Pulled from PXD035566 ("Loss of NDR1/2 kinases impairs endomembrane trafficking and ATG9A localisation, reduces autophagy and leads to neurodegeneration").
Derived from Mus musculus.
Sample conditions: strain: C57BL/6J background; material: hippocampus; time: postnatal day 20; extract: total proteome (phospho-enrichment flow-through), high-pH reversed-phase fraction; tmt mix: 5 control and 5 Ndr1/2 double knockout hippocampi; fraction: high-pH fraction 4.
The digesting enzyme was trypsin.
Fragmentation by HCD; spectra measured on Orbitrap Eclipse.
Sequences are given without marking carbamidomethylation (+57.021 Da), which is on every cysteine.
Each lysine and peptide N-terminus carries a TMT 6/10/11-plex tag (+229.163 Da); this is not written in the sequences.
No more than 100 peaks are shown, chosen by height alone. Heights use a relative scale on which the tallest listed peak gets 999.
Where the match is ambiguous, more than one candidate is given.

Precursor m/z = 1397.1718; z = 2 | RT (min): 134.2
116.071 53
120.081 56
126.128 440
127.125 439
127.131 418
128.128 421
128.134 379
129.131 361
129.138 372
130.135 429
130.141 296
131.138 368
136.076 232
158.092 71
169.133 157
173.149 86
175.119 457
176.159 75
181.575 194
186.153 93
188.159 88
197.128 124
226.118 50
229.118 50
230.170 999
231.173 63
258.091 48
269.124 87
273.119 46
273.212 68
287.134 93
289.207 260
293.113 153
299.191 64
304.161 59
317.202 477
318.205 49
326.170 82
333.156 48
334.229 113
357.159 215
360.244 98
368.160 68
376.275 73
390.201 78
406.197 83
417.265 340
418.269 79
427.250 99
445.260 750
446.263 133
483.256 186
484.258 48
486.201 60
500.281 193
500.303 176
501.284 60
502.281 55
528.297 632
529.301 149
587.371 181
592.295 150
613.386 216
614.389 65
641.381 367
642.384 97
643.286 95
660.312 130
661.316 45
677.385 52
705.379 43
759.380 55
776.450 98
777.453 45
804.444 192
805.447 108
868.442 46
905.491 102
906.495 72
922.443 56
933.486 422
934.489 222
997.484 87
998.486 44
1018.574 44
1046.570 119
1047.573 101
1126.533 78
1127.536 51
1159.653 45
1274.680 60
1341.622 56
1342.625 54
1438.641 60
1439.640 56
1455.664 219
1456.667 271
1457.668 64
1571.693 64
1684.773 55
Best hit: SQM[+15.9949]IYEIIDNSQGFYVCPVER
Confidence: 99%
Next best: none in contention
Mods: oxidation on M3 | Formula: C120[13C]4H190N29[15N]O39S2 | Monoisotopic mass: 2792.3352 Da | Error: -2.2 ppm | Organism: Mus musculus | Order not shown by the fragments: I7-D9, S11-Q12, G13-F14, P18-V19
Peak labels: imm. F (120.081); reporter (126.128); reporter (127.125); reporter (127.131); reporter (128.128); reporter (128.134); reporter (129.131); reporter (129.138); reporter (130.135); reporter (130.141); reporter (131.138); imm. Y (136.076); y1-NH3 (158.092); y1 (175.119); cleaved tag (230.170); cleaved tag+i (231.173); int SQG (273.119); y2-NH3 (287.134); a1 (289.207); y2 (304.161); b1 (317.202); b1+i (318.205); int PVE (326.170); int QGF (333.156); int VCP (357.159); int GFY (368.160); int IYE (406.197); a2 (417.265); a2+i (418.269); b2-H2O (427.250); b2 (445.260); b2+i (446.263); y4-NH3 (483.256); y4-NH3+i (484.258); int CPVE (486.201); y4 (500.281); y4+i (501.284); b3-CH4SO (528.297); b3-CH4SO+i (529.301); b3 (592.295); b4-CH4SO (641.381); b4-CH4SO+i (642.384); y5-NH3 (643.286); y5 (660.312); y5+i (661.316); a4 (677.385); b4 (705.379); y6 (759.380); b5-CH4SO (804.444); b5-CH4SO+i (805.447); b5 (868.442); y7 (922.443); b6-CH4SO (933.486); b6-CH4SO+i (934.489); b6 (997.484); b6+i (998.486); b7-CH4SO (1046.570); b7-CH4SO+i (1047.573); y9 (1126.533); y9+i (1127.536); b8-CH4SO (1159.653); b9-CH4SO (1274.680); y11 (1341.622); y11+i (1342.625); y12-NH3 (1438.641); y12-NH3+i (1439.640); y12 (1455.664); y12+i (1456.667); y12+2i (1457.668)